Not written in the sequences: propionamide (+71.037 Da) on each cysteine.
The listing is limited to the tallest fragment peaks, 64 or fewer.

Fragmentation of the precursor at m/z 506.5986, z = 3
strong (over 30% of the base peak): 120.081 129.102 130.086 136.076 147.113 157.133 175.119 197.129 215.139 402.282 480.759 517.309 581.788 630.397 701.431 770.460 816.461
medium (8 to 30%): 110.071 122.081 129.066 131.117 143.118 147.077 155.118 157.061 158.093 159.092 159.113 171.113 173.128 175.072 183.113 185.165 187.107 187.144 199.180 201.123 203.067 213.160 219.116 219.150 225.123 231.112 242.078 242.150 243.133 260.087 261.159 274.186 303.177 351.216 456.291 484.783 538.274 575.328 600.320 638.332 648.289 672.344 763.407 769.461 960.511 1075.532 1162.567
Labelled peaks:
y1+ 175.12
y2+ 274.19
y3+ 402.28
y4+ 517.31
y5+ 630.40
y6+ 701.43
y6++ 351.22
y7+ 816.46
y9+ 960.51
y9++ 480.76
y10+ 1075.53
y10++ 538.27
y11+ 1162.57
y11++ 581.79
y12++ 638.33
b2+ 243.13
b13++ 672.34
y1-NH3+ 158.09
b2-H2O+ 225.12
a2+ 215.14
int. SN[Deamidated]G-H2O 242.08
int. SN[Deamidated]G 260.09
Candidates, best first:
- ELISN[Deamidated]GSDALDKVR: firm
Mods: deamidation on N5; Precursor error: +0.4 ppm; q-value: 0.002; Neutral mass: 1516.774 Da

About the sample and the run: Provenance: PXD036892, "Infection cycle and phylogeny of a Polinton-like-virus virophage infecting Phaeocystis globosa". The sample: method: Q Exactive HF. Enzyme used for proteolysis: trypsin. Note that fragmentation was by HCD.